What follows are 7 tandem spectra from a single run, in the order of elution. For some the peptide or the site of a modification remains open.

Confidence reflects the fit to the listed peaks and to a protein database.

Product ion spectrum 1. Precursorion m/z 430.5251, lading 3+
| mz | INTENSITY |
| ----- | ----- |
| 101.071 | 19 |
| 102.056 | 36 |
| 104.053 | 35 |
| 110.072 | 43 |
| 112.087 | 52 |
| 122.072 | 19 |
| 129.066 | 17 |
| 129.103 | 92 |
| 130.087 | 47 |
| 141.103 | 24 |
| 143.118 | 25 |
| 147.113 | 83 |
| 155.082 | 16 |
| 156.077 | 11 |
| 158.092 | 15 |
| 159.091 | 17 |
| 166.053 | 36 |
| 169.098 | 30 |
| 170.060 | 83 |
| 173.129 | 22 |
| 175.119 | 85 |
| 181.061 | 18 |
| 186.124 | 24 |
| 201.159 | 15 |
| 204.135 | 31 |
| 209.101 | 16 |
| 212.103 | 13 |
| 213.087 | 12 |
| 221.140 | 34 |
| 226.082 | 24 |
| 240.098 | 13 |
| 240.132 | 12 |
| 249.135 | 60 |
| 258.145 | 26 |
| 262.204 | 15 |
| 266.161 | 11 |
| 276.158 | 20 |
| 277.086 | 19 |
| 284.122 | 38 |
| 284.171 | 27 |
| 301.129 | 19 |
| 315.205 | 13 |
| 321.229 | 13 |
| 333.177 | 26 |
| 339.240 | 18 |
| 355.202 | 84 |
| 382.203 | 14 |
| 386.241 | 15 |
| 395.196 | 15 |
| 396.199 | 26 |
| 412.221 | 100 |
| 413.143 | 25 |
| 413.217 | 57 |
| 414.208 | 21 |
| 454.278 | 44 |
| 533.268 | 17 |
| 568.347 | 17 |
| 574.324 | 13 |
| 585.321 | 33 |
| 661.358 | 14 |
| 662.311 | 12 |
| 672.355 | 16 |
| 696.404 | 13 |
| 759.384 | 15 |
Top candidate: ENNGDSSMVAHK isolated at M+1, very high
Monoisotopic mass: 1287.5514 Da
Bond coverage: 7 of 11
Stretches of unproven order: E1-D5
What each peak is: y1-H2O+ = 129.103 | y3+ = 355.202 | y1+ = 147.113 | y1-NH3+ = 130.087 | y4+ = 454.278 | immonium H = 110.072 | a1+ = 102.056 | immonium M = 104.053 | y5+ = 585.321 | y2+ = 284.171 | b2-H2O+ = 226.082 | y6+ = 672.355 | y7+ = 759.384 | y2-H2O+ = 266.161

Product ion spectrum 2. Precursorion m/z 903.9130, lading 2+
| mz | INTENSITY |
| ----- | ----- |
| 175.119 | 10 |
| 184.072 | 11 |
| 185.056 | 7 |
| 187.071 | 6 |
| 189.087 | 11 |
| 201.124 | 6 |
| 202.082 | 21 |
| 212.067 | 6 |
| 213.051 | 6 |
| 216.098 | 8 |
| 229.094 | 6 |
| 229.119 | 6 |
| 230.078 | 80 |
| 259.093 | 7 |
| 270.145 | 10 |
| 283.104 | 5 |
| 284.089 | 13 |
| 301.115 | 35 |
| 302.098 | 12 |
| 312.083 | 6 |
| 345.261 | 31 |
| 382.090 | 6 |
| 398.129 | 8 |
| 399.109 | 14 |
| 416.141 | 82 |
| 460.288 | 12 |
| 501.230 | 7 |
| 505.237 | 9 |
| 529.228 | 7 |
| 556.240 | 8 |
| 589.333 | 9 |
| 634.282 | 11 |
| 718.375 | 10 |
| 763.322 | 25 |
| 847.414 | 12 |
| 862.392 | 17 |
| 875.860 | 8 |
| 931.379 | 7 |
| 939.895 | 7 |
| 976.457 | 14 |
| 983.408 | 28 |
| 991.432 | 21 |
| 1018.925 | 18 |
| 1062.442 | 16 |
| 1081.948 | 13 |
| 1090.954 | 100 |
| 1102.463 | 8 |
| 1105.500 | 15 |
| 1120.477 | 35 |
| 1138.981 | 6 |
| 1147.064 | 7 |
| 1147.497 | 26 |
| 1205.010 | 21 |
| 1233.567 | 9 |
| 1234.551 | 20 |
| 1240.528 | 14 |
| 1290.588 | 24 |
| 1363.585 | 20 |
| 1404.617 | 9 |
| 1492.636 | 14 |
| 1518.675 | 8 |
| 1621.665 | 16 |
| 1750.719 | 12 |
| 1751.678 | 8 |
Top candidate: STVNNGLEEVEETNDR isolated at M+1, very high
Monoisotopic mass: 1804.8075 Da
Bond coverage: 12 of 15
Stretches of unproven order: S1-T2, T13-D15
What each peak is: y9+ = 1120.477 | y6+ = 763.322 | y11+ = 1290.588 | y8+ = 991.432 | y7+ = 862.392 | y5+ = 634.282 | b2+ = 189.087 | b3-H2O+ = 270.145 | y1+ = 175.119 | y12+ = 1404.617 | y4+ = 505.237 | y10+ = 1233.567 | b6-NH3+ = 556.240 | y9-H2O+ = 1102.463 | y13+ = 1518.675

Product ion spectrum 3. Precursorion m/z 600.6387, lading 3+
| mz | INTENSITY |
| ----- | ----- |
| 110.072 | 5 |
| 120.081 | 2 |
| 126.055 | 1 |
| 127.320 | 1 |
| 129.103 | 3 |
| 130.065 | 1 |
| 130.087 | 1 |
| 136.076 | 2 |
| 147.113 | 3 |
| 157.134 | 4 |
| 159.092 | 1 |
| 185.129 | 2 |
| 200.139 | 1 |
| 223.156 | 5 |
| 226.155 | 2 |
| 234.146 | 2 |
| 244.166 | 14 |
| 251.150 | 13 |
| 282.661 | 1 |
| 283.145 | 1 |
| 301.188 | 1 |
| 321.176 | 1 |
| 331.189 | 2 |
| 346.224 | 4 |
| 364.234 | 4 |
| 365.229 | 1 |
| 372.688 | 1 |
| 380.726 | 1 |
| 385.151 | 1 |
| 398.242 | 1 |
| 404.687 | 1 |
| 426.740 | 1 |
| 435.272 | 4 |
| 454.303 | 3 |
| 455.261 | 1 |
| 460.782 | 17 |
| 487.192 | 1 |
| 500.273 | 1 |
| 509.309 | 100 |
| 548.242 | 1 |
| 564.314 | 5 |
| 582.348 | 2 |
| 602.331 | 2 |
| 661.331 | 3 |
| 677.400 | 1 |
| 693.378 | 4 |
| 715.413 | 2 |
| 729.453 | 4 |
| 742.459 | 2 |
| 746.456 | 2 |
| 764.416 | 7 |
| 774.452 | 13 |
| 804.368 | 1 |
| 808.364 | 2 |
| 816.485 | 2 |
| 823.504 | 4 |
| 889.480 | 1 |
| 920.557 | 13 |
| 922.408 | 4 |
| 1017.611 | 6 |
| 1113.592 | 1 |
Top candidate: FREDLM(+15.99)NIAGTTLSSK isolated at M+1, high
Monoisotopic mass: 1797.8931 Da
Bond coverage: 9 of 15
Stretches of unproven order: F1-D4, G10-L13
What each peak is: y8+ = 764.416 | b7+ = 922.408 | y7+ = 693.378 | y1-H2O+ = 129.103 | y1+ = 147.113 | b5+ = 661.331 | b6+ = 808.364 | immonium F = 120.081 | y2+ = 234.146 | b6++ = 404.687 | b4+ = 548.242 | y1-NH3+ = 130.087 | y3+ = 321.176

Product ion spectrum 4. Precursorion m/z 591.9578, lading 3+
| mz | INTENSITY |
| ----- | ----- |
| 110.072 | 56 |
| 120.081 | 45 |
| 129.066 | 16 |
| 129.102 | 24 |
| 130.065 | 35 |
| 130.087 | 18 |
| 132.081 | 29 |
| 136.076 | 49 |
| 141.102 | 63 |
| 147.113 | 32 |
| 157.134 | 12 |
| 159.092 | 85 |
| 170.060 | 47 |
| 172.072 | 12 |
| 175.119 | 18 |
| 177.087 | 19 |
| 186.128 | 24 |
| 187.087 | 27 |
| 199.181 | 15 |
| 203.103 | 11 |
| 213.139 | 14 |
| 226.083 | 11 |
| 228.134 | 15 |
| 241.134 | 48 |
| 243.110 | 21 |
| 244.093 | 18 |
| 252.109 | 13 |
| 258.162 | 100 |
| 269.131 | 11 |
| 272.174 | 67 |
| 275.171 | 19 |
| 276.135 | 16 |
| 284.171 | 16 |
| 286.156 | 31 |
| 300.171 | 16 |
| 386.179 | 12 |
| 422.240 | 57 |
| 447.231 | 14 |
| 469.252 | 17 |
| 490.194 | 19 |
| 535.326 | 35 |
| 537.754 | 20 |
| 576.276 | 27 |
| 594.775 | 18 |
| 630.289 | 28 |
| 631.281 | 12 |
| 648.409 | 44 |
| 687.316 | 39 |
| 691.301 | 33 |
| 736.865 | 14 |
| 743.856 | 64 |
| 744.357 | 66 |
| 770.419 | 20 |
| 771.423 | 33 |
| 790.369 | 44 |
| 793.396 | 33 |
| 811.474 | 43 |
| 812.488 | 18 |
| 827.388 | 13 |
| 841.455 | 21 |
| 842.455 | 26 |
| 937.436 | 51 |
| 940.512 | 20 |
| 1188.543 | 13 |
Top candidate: WVLNAGGHFVDENGTR isolated at M+2, very high
Monoisotopic mass: 1770.8438 Da
Bond coverage: 12 of 15
Stretches of unproven order: N13-T15
What each peak is: a2+ = 258.162 | immonium W = 159.092 | y14++ 13C = 744.357 | y14++ = 743.856 | immonium H = 110.072 | y8+ = 937.436 | immonium F = 120.081 | y7+ = 790.369 | y13++ = 687.316 | y15++ = 793.396 | y6+ = 691.301 | b2+ = 286.156 | y12++ = 630.289 | y5+ = 576.276 | int(NAG) = 243.110 | y9++ = 537.754 | y1+ = 175.119 | y11++ = 594.775 | y4+ = 447.231 | y11+ = 1188.543 | int(GGH) = 252.109

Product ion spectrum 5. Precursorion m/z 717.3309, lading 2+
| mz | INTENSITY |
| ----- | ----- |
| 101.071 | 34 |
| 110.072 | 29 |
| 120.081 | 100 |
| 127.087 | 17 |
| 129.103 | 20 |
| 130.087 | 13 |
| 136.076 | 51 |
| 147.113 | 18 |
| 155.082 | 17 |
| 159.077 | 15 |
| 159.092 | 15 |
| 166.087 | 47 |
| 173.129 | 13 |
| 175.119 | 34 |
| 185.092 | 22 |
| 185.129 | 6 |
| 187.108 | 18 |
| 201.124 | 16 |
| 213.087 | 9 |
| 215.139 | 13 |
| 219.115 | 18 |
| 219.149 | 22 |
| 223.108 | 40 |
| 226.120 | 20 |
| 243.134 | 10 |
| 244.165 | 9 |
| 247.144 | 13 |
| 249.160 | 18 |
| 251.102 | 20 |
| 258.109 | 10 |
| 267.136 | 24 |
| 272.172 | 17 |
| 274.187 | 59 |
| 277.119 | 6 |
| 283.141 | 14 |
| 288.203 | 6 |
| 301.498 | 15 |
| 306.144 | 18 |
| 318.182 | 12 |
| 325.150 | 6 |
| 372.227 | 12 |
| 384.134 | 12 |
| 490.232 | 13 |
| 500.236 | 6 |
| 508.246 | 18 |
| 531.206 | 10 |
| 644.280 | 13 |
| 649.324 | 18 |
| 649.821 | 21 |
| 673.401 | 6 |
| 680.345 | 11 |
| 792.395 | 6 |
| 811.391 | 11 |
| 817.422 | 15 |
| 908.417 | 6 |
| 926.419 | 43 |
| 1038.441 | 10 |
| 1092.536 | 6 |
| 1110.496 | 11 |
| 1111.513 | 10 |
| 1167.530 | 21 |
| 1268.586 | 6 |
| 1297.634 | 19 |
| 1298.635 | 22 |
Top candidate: GPQLFHMDPSGTF, very high
Monoisotopic mass: 1432.6445 Da
Bond coverage: 9 of 12
Stretches of unproven order: G1-P2, F5-H6, P9-S10
What each peak is: immonium F = 120.081 | y1+ = 166.087 | b8+ = 926.419 | immonium Q = 101.071 | immonium H = 110.072 | y2+ = 267.136 | b11+ = 1167.530 | y5+ = 508.246 | y3-H2O+ = 306.144 | b2+ = 155.082 | a2+ = 127.087 | b3+ = 283.141 | y5-H2O+ = 490.232 | int(HMD) = 384.134 | b6+ = 680.345 | b7+ = 811.391 | b10+ = 1110.496 | y9+ = 1038.441 | int(FHMD) = 531.206 | b8-H2O+ = 908.417 | b12+ = 1268.586

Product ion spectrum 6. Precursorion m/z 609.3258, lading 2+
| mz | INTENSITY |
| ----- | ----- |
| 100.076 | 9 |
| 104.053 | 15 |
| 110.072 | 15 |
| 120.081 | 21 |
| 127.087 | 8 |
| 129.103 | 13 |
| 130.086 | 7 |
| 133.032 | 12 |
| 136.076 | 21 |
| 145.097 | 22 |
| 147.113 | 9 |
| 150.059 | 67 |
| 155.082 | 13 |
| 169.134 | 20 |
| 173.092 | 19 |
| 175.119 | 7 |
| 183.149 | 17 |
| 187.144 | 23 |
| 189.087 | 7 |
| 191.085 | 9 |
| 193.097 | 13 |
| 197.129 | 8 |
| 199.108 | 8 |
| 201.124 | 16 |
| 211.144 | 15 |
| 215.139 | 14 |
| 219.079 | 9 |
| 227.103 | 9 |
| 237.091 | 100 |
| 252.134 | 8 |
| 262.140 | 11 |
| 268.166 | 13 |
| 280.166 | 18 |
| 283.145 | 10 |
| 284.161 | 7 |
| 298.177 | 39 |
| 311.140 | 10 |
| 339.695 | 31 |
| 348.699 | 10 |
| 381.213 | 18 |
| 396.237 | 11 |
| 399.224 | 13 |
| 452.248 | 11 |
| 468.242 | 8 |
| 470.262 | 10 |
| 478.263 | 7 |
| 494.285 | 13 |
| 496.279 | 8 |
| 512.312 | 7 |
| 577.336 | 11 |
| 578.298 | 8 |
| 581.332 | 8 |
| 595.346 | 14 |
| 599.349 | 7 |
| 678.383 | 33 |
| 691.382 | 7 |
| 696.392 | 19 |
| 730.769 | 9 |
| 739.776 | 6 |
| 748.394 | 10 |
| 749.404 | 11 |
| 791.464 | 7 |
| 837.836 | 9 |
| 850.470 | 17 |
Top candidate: ATPLSPTVTLSM, moderate
What each peak is: y2+ = 237.091 | y1+ = 150.059 | int(PLS) = 298.177 | a2+ = 145.097 | b2+ = 173.092 | int(PLS-H2O) = 280.166 | b9-H2O+ = 850.470 | immonium M = 104.053 | int(PLSPTV) = 595.346 | b2-H2O+ = 155.082 | int(TPLS) = 399.224 | b5-H2O+ = 452.248 | y7+ = 748.394 | b5+ = 470.262 | y2-H2O+ = 219.079 | int(PLSPT) = 496.279 | b3-H2O+ = 252.134 | int(PTVTL) = 512.312

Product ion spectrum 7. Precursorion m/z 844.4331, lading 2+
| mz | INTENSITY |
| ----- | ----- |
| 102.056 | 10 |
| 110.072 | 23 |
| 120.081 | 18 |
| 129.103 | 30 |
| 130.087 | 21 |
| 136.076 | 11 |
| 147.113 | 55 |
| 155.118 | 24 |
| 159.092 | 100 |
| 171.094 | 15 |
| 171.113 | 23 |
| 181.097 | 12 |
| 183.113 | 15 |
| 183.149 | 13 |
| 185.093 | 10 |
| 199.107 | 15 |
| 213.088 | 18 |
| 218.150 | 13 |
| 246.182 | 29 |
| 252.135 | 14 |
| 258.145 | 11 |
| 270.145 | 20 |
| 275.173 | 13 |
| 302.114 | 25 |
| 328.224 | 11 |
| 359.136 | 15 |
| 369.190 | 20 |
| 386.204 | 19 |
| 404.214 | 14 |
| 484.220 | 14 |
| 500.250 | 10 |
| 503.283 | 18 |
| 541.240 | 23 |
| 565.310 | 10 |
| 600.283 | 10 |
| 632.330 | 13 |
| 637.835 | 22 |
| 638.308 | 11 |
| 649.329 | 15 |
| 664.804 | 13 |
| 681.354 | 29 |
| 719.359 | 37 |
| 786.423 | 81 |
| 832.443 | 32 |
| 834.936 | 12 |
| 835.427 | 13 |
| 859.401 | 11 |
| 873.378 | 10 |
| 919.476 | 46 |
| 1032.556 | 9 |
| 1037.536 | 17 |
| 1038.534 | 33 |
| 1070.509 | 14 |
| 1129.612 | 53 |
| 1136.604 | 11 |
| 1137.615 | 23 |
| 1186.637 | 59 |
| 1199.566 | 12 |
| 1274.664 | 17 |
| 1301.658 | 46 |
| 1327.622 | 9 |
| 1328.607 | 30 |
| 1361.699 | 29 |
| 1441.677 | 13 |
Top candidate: DPISHVC(+57.02)FIEEIVK isolated at M+2, moderate
What each peak is: y1+ = 147.113 | y8+ 13C = 1038.534 | y1-H2O+ = 129.103 | y2+ = 246.182 | immonium H = 110.072 | y9+ 13C = 1137.615 | y1-NH3+ = 130.087 | immonium F = 120.081 | b2+ = 213.088 | y8+ = 1037.536 | b6+ = 649.329 | y9+ = 1136.604 | immonium E = 102.056 | a2+ = 185.093

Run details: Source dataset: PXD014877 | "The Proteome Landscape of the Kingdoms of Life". Experimental condition: organism: Gallus gallus; fraction: high-pH fraction 7. The sample was digested using trypsin. Measured on Q Exactive (HCD).